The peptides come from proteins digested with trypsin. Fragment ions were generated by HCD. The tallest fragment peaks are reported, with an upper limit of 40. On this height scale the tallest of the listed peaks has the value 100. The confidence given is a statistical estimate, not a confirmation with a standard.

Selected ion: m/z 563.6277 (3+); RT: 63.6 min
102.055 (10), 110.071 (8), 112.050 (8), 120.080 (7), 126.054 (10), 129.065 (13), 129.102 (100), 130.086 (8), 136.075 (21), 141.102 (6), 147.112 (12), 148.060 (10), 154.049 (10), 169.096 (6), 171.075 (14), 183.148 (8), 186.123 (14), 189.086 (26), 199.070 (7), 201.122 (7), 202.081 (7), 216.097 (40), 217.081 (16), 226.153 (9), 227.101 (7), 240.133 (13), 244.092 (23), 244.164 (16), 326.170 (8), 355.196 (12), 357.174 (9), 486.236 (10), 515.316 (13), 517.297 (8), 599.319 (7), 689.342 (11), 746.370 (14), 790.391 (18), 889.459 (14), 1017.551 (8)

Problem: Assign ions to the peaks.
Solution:
147.112: y1
244.164: y2
517.297: y5
689.342: y7
790.391: y8
889.459: y9
1017.551: y10
217.081: b2
129.102: y1-H2O
130.086: y1-NH3
226.153: y2-H2O
199.070: b2-H2O
189.086: a2
357.174: int DQI
102.055: immonium E

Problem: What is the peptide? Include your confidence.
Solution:
  SEDQIVKVTGDVSSPK, probability 0.99

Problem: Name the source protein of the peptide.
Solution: Arginine biosynthesis bifunctional protein ArgJ (argJ, P36843), residues 5 to 20.

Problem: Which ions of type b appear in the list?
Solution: b2.

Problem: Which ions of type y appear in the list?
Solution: y1, y2, y5, y7, y8, y9 and y10.

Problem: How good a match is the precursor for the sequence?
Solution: Calculation gives m/z 563.6282, hence an error of -0.9 ppm.